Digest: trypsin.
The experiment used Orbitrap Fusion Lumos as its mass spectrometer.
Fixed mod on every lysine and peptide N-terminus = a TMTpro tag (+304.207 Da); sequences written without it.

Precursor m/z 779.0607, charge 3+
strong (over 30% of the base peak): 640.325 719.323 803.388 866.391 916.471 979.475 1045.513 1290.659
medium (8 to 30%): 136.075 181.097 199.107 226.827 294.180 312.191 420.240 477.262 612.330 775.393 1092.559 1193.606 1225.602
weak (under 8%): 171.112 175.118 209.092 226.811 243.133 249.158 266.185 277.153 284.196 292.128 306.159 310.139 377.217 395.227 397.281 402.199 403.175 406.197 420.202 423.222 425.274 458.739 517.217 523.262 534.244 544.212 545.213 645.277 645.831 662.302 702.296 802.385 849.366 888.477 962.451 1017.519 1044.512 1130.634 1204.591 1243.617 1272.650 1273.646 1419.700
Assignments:
175.118	y1
306.159	y2
420.202	y3
534.244	y4
662.302	y5
719.323	y6
866.391	y7
979.475	y8
1092.559	y9
1193.606	y10
1290.659	y11
645.831	y11^2
1419.700	y12
420.240	b1
477.262	b2
640.325	b3
803.388	b4
916.471	b5
1045.513	b6
1243.617	b8
403.175	y3-17
517.217	y4-17
645.277	y5-17
702.296	y6-17
849.366	y7-17
962.451	y8-17
1272.650	y11-18
1225.602	b8-18
612.330	a3
775.393	a4
888.477	a5
1017.519	a6
171.112	int. PT-28
181.097	int. PT-18
199.107	int. PT
243.133	int. LE
249.158	int. YL-28
277.153	int. YL
294.180	int. PTI-18
312.191	int. PTI
406.197	int. YLE
425.274	int. PTIL
136.075	immonium Y
1273.646	y11-18+i
Possible sequences:
- DGYYLEPTILFGQNNMR: 0.99
Mods: only the fixed ones
Monoisotopic mass: 2334.1639 Da
Backbone bonds with an ion: 16 of 16
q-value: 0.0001
Precursor neutral mass: 2334.160 Da
Order not fixed by the main ion series: none